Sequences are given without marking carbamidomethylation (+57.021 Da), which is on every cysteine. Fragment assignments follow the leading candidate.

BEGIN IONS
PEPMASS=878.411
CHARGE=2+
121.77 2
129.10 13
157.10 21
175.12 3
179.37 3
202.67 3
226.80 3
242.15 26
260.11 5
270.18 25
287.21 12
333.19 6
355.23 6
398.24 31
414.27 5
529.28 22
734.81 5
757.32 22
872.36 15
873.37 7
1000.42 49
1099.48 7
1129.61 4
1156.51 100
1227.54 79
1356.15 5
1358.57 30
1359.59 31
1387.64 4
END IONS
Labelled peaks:
- 1156.51: y(10)
- 1227.54: y(11)
- 1000.42: y(8)
- 398.24: b(3)
- 1358.57: y(12)
- 242.15: internal LQ
- 270.18: b(2)
- 757.32: y(6)
- 529.28: b(4)
- 157.10: b(1)
- 872.36: y(7)
- 129.10: a(1)
- 1099.48: y(9)
- 333.19: y(3)
- 260.11: internal QM
- 734.81: y(13)-H2O^2
- 175.12: y(1)
What it could be:
1. [+43.0058]-LLQMAGVQDCYTSAR	85%
Modified residues: carbamylation on the N-terminus | Molecular formula: C72H118N22O25S2 | Calculated monoisotopic mass: 1754.8080 Da | Matched intensity: 84% | Backbone bonds with an ion: 11 of 14 | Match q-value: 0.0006 | Neutral mass: 1754.807 Da | Order taken from the database: C10-T12, S13-A14

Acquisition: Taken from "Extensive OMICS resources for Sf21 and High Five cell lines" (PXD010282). Species in the dataset: Spodoptera frugiperda and Trichoplusia ni. Sample details: strain: High Five; material: cells; extract: tryptic peptides, high pH reversed-phase prefractionated; method: MaxQuant Andromeda peak list, HCD FTMS. The proteins underwent trypsin digestion. Fragments with a clear isotope pattern were recalculated as singly charged ions.